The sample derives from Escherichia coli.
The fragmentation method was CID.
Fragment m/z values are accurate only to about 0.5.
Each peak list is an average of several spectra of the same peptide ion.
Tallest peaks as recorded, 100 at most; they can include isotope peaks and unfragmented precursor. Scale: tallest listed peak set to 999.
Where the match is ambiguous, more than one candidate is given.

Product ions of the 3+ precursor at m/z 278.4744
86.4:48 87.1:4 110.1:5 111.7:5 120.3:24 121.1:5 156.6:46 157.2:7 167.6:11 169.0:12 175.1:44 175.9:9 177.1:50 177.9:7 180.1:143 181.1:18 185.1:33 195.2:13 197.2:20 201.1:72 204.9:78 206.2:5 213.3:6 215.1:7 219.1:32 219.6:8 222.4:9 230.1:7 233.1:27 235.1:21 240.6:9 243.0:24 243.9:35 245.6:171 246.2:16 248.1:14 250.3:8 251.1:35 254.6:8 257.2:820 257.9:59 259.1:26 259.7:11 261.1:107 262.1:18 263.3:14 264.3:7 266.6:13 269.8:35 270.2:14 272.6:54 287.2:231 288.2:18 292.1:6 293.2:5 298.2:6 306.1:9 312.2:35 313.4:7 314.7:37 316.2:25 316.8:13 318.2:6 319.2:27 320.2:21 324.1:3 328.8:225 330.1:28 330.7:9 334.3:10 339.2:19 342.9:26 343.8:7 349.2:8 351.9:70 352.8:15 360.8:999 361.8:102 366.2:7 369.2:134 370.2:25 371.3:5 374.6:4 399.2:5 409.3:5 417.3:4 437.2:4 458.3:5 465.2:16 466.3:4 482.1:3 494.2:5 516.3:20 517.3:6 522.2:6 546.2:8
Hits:
#1 LM[Oxidation]GFGHR: 99%
Backbone bonds with an ion: 5 of 6; Protein: Citrate synthase (gltA, P0ABH7); Location: 301-307; Order not shown by the fragments: G3-F4
Identified fragments:
175.1 → y1
261.1 → b2
287.2 → y5++
312.2 → y2
330.1 → b6++
360.8 → y6++
369.2 → y3
370.2 → y3 13C